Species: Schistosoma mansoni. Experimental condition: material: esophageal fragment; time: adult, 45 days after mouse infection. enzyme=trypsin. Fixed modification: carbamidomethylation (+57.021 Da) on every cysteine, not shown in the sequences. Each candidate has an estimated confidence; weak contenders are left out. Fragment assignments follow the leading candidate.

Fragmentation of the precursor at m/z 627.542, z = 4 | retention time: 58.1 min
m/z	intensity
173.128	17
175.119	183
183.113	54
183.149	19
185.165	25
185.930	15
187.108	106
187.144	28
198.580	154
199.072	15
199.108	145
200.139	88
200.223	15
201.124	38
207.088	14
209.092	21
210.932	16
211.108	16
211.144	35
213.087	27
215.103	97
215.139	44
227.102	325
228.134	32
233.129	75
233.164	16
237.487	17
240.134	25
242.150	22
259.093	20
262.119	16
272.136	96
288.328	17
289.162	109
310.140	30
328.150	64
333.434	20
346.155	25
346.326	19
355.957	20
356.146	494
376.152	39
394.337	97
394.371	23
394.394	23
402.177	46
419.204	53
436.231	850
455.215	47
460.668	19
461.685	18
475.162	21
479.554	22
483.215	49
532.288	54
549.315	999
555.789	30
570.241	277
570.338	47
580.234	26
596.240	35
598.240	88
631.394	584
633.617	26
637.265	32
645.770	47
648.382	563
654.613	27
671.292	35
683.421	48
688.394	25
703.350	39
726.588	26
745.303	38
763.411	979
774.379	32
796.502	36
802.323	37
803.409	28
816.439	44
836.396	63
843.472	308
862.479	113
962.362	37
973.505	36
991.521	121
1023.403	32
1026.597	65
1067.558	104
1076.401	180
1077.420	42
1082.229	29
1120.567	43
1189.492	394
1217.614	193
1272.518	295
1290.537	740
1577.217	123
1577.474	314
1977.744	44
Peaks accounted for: y(1) at 175.119, y(2) at 289.162, y(3) at 436.231, y(4) at 549.315, y(5) at 648.382, y(6) at 763.411, y(7) at 862.479, y(8) at 991.521, y(9) at 1120.567, y(10) at 1217.614, b(3) at 346.155, b(4) at 483.215, b(5) at 598.240, b(6) at 745.303, b(7) at 802.323, b(8) at 962.362, b(9) at 1076.401, b(10) at 1189.492, b(11) at 1290.537, b(11)^2+ at 645.770, y(2)-NH3 at 272.136, y(3)-NH3 at 419.204, y(4)-NH3 at 532.288, y(8)-H2O at 973.505, b(5)-H2O at 580.234, b(11)-H2O at 1272.518, b(11)-NH3^2+ at 637.265, a(5) at 570.241, internal VD-CO at 187.108, internal LT-CO at 187.144, internal TP at 199.108, internal PE-H2O at 209.092, internal VD at 215.103, internal LT at 215.139, internal PE at 227.102, internal EE at 259.093, internal FN at 262.119, internal TPE-H2O at 310.140, internal TPE at 328.150, internal PEE at 356.146, internal PEEV at 455.215
Peptide call: KGCHDFGCNLTPEEVDVLFNR, probability 0.99
Modifications: only the fixed ones; Chemical formula: C107H163N31O35S2; Theoretical neutral mass: 2506.1369 Da; Explained intensity: 71%; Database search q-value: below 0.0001; Protein: Calcyphosine/tpp, putative (C4Q2F2); Residues: 66-86; Precursor neutral mass: 2506.139 Da
Probably mixed in: NLTELILANPR, charge 2, m/z 627.37; its peaks: b(2) at 228.134, y(5) at 570.338, y(6) at 683.421, y(7) at 796.502, y(9) at 1026.597